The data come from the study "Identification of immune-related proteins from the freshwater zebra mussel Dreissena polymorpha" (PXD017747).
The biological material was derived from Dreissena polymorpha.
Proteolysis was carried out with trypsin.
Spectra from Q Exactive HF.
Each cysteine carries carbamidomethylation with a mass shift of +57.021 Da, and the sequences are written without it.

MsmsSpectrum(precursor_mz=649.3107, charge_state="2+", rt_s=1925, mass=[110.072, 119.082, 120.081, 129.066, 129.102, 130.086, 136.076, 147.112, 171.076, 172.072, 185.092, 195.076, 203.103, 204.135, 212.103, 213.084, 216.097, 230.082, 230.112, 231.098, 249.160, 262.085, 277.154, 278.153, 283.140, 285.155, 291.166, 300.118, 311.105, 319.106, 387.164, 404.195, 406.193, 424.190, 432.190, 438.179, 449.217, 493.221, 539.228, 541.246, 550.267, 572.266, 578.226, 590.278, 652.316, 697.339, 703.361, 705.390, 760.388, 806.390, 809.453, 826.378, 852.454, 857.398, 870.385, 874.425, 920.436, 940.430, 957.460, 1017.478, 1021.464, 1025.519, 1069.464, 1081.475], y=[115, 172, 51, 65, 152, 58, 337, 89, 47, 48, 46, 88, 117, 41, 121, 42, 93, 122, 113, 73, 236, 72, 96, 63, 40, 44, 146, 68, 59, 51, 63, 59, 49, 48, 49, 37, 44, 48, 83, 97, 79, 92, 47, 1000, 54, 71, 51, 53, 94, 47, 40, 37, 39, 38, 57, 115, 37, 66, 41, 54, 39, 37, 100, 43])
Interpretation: IYM(ox)NGIPSDSGK 99%
Mods: oxidation on M3 | Formula: C55H88N14O20S | Monoisotopic mass: 1296.6020 Da | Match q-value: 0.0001 | Precursor neutral mass: 1296.607 Da
What each peak is: 129.102 -> y1-H2O, 130.086 -> y1-NH3, 136.076 -> imm Y, 147.112 -> y1, 172.072 -> int. NG, 185.092 -> int. PS, 204.135 -> y2, 249.160 -> a2, 262.085 -> int. M(ox)N, 277.154 -> b2, 285.155 -> int. NGI, 291.166 -> y3, 300.118 -> int. PSD, 311.105 -> int. YM(ox), 319.106 -> int. M(ox)NG, 406.193 -> y4, 424.190 -> b3, 432.190 -> int. M(ox)NGI, 493.221 -> y5, 572.266 -> y6-H2O, 578.226 -> b5-NH3, 590.278 -> y6, 703.361 -> y7, 760.388 -> y8, 857.398 -> y9-NH3, 874.425 -> y9, 957.460 -> y10-CH4SO, 1021.464 -> y10